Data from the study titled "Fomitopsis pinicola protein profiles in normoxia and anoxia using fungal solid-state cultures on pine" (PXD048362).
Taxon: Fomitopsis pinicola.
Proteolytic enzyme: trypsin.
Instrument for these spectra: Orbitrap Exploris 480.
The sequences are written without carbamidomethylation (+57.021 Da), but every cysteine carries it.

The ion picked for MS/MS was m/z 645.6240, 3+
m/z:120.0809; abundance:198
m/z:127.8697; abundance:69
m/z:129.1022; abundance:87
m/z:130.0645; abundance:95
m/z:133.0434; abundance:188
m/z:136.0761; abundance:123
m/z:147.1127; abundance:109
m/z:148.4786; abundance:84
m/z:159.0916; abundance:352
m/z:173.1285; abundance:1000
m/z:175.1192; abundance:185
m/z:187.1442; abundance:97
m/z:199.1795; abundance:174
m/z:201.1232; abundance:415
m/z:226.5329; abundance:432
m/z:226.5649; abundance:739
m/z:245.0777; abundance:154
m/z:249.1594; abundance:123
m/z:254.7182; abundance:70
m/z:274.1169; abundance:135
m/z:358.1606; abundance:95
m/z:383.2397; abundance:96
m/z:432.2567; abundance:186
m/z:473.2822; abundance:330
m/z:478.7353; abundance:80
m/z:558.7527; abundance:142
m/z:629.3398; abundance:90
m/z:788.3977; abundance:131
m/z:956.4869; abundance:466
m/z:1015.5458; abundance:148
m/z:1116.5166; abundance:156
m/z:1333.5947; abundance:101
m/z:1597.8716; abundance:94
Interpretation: SLESWTDCPAFEEHVK
Confidence in the match: probable
Close rivals: none
PTMs: only the fixed ones | Protein match: Phosphoglycerate mutase-like protein (FOMPIDRAFT_1133438, S8DQI7) | Protein positions: 139-154
Labelled peaks:
120.08,immonium F
129.10,y1-H2O
133.04,immonium C(cam)
147.11,y1
159.09,immonium W
173.13,a2
201.12,b2
274.12,int(SW)
383.24,y3
558.75,y9++
788.40,y6
956.49,y8
1116.52,y9